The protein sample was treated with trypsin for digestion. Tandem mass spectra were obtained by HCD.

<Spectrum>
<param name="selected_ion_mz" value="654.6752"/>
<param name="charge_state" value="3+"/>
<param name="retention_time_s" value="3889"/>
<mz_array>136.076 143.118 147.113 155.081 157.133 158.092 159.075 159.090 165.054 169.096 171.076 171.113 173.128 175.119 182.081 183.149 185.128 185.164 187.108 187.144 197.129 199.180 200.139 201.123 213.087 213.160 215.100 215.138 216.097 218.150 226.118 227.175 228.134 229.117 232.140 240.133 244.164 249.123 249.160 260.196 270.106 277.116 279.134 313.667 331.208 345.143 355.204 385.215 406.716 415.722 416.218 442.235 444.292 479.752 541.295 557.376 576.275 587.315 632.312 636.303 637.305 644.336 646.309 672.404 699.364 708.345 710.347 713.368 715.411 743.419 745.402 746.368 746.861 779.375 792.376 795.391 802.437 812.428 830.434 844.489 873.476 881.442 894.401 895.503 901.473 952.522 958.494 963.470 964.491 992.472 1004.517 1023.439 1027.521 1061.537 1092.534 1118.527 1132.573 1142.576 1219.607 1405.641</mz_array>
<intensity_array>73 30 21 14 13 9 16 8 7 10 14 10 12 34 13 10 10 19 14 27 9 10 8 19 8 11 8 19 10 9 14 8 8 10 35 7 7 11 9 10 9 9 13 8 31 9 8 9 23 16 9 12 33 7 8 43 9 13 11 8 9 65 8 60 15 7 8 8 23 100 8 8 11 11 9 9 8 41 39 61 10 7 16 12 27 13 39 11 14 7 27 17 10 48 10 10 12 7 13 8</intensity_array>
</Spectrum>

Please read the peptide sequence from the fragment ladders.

The precursor has m/z 654.6752 and charge 3+, which gives a neutral mass of 1961.004 Da.

y series | from C-terminus | start H2O + H+ (19.018):
y1 175.119: +156.101 = R
y2 232.140: +57.021 = G
y3 331.208: +99.068 = V
y4 444.292: +113.084 = L/I
y5 557.376: +113.084 = L/I
y6 672.404: +115.028 = D
y8 844.489: +172.085 = perhaps A + T (order unknown)
y9 1004.517: +160.028 = C(+57.02)
y10 1061.537: +57.020 = G
y11 1132.573: +71.036 = A
y12 1219.607: +87.034 = S
Delta (MH+ - last y): 742.40 = a gap of unknown composition

b ladder from the N-terminus, baseline proton = 1.007:
b ion 385.215: +384.208 = a gap of unknown composition
b ion 587.315: +202.100 = a mass that would fit T + T
b ion 644.336: +57.021 = G
b ion 830.434: +186.098 = perhaps W, or S + V (order unknown)
b ion 901.473: +71.039 = A
b ion 958.494: +57.021 = G
b ion 1118.527: +160.033 = C(+57.02)
b ion 1405.641: +287.114 = perhaps T + W (order unknown)

b 644.336 plus y 1219.607 differs from the neutral mass plus two protons by 99.08 = V

These steps get as far as <384.208><202.100>GVSAGC[+57.0215]<172.085>DLLVGR, leaving the gaps open. Leu and Ile weigh the same, so both are written L.

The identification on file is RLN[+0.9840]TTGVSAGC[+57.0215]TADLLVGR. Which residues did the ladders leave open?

RLN[+0.9840] accounts for the 384.208 gap (calc. 384.212).
TT accounts for the 202.100 gap (calc. 202.095).
TA accounts for the 172.085 gap (calc. 172.085).
The peptide's calculated mass is 1961.000 Da.

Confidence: 0.99
Fragment assignments: y1-NH3 158.09, int. TG 159.08, int. VS-H2O 169.10, y1 175.12, int. LV-CO 185.16, int. VS 187.11, int. LL-CO 199.18, int. LN[+0.9840]-CO 201.12, int. LV 213.16, int. SAG 216.10, int. LL 227.18, int. LN[+0.9840] 229.12, y2 232.14, b6-H2O 2+ 313.67, y3 331.21, b3 385.22, b8-H2O 2+ 406.72, b8 2+ 415.72, b9-H2O 2+ 442.24, y4 444.29, b10 2+ 479.75, y5 557.38, b5 587.32, b6 644.34, y6 672.40, a8 802.44, b8-H2O 812.43, b8 830.43, y8 844.49, a9 873.48, b9 901.47, b10 958.49, y9 1004.52, y10 1061.54, b11 1118.53, y11 1132.57, y12 1219.61, b14 1405.64